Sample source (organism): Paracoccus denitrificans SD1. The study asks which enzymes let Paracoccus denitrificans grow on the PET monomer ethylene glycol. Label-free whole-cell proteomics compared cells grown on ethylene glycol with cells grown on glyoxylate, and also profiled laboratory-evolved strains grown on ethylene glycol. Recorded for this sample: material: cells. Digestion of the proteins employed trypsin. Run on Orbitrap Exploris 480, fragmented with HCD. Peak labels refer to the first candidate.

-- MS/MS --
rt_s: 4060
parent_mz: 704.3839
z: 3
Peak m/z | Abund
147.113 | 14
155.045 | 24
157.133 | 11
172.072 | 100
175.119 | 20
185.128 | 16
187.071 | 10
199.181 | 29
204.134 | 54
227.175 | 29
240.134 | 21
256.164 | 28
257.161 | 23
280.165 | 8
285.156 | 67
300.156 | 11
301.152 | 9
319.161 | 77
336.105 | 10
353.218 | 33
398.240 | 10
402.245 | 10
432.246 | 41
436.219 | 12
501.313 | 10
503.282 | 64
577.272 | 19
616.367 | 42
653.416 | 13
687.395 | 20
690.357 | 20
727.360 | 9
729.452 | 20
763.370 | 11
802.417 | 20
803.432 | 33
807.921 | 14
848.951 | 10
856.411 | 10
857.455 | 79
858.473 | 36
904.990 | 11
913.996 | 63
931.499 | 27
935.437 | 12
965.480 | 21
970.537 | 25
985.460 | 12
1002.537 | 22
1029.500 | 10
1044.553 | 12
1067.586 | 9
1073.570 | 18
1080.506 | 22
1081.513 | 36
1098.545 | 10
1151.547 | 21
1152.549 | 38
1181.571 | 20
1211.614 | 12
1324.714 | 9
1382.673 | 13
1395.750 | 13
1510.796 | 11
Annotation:
mz,ion
147.11,y(1) +K
204.13,y(2) +G
319.16,y(3) +D
432.25,y(4) +L
503.28,y(5) +A
616.37,y(6) +L
729.45,y(7) +L
1044.55,y(10) +GEE
807.92,y(15) 2+
857.46,y(16) 2+ +V
914.00,y(17) 2+ +I
970.54,y(18) 2+ +L
172.07,b(2) +GN
285.16,b(3) +L
398.24,b(4) +I
653.42,b(6) +VR
1067.59,b(10)
301.15,y(3)-H2O
904.99,y(17)-H2O 2+
155.05,b(2)-NH3
257.16,a(3)
157.13,LA-CO internal
185.13,LA internal
187.07,EG internal
199.18,LI-CO internal
227.18,LI internal
300.16,ALD internal
Candidate: GNLIVRPSTEGEELLALDGK, high, 99%
Modified residues: none
Calculated mass: 2110.1270 Da
Error: +1.4 ppm
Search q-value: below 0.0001
Protein: Phenylalanine--tRNA ligase beta subunit (pheT, A1B4B0)
Species: Paracoccus denitrificans
Precursor neutral mass: 2110.130 Da